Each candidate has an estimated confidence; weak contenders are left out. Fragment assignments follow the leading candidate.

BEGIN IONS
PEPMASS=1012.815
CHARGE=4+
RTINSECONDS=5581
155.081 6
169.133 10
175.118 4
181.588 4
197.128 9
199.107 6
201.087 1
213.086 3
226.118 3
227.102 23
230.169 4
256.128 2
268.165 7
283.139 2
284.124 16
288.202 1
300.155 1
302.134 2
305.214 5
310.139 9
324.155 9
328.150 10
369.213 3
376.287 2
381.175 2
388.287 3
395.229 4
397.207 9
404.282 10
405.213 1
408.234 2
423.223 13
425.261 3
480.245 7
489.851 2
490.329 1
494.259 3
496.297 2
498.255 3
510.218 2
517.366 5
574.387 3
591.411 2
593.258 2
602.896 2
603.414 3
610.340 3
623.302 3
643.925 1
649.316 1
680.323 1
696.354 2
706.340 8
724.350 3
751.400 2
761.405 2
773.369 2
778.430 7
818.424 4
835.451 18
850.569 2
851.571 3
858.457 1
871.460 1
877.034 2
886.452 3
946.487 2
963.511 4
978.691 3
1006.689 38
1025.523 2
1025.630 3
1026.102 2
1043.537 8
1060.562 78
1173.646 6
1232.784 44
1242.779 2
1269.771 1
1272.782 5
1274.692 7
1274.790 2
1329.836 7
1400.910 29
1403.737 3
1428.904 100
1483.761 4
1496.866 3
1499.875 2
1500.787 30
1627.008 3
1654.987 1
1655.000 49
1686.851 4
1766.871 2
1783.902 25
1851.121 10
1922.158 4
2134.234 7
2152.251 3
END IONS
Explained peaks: 175.12 (y(1) +R), 288.20 (y(2) +L), 425.26 (y(3) +H), 496.30 (y(4) +A), 610.34 (y(5) +N), 778.43 (y(7) +PA), 835.45 (y(8) +G), 963.51 (y(9) +Q), 1060.56 (y(10) +P), 1173.65 (y(11) +L), 1274.69 (y(12) +T), 1403.74 (y(13) +E), 1500.79 (y(14) +P), 1686.85 (y(16) +GE), 1783.90 (y(17) +P), 404.28 (b(1) +(+304.21)-V), 517.37 (b(2) +L), 574.39 (b(3) +G), 1006.69 (b(4) +K(+304.21)), 1232.78 (b(6) +PE), 1329.84 (b(7) +P), 1428.90 (b(8) +V), 1655.00 (b(10) +PE), 1851.12 (b(12) +PV), 1922.16 (b(13) +A), 1026.10 (b(14)^2 +E), 2152.25 (b(15) +T), 408.23 (y(3)-17), 761.41 (y(7)-17), 818.42 (y(8)-17), 946.49 (y(9)-17), 1043.54 (y(10)-17), 1483.76 (y(14)-17), 1766.87 (y(17)-17), 2134.23 (b(15)-18), 376.29 (a(1)), 978.69 (a(4)), 1400.91 (a(8)), 1627.01 (a(10)), 155.08 (internal PG), 169.13 (internal PV-28), 197.13 (internal PV), 199.11 (internal PE-28), 201.09 (internal AE), 226.12 (internal PQ), 227.10 (internal PE), 268.17 (internal PVA), 283.14 (internal PQG), 284.12 (internal PGE), 300.16 (internal VAE), 302.13 (internal AET), 310.14 (internal PET-18), 324.16 (internal PEP), 328.15 (internal PET), 369.21 (internal TLPG), 381.18 (internal PGEP), 397.21 (internal EPVA), 423.22 (internal PEPV), 490.33 (internal GK(+304.21)), 494.26 (internal PEPVA), 498.26 (internal PVAET), 510.22 (internal PGEPE), 603.41 (internal LGK(+304.21)), 623.30 (internal PEPVAE), 649.32 (internal PEPVPE), 305.21 (intact tag)
Peptide: (+304.21)-VLGK(+304.21)PEPVPEPVAETLPGEPETLPQGPANAHLR
Assignment confidence: high
PTMs: a TMTpro tag on the N-terminus and a TMTpro tag on K4
Calculated mass: 4047.2290 Da
Intensity explained: 89%
Bonds covered: 27 of 32
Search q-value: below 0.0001
From protein: Protein AATF (Aatf, Q9JKX4)
Location: 385-417
Species: Mus musculus
Neutral mass: 4047.231 Da
Order not fixed by the main ion series: P5-E6, P9-E10, P11-V12, G18-E19, P27-A28

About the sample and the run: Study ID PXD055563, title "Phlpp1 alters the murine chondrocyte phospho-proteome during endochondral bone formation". Biological source: Mus musculus. Sample conditions: material: chondrocytes; extract: total protein (unenriched); fraction: 06. enzyme=trypsin. Instrument used: Orbitrap Fusion Lumos.